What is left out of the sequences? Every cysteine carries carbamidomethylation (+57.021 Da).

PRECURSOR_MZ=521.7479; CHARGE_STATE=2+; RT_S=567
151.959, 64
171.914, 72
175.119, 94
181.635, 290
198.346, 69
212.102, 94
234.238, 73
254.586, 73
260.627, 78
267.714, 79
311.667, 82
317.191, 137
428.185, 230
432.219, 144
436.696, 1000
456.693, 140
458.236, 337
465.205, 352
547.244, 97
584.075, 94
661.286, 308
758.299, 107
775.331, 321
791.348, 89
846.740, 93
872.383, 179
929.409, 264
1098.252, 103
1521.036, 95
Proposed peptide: LGPNNDDAAR - confident
Chemical formula: C41H67N15O17 | Calculated monoisotopic mass: 1041.4839 Da | Precursor mass error: -2.6 ppm | Matched intensity: 67% | Protein match: 1-(5-phosphoribosyl)-5-[(5-phosphoribosylamino)methylideneamino] imidazole-4-carboxamide isomerase (HIS6, P40545) | Residues: 61-70 | Organism: Saccharomyces cerevisiae | Precursor neutral mass: 1041.481 Da
Marked peaks: y8^2 436.696, y9^2 465.205, y7 775.331, y6 661.286, y9 929.409, y8-NH3^2 428.185, y8 872.383, y4 432.219, y9-NH3^2 456.693, y3 317.191, y7-NH3 758.299, y5 547.244, y1 175.119, internal-PN 212.102

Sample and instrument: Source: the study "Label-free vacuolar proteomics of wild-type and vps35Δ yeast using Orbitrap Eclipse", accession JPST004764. The sample is from Saccharomyces cerevisiae. The sample: strain: BY4741; material: isolated vacuoles; genotype: vps35 deletion; time: stationary phase. Protease used: trypsin. Setup: Orbitrap Eclipse, HCD.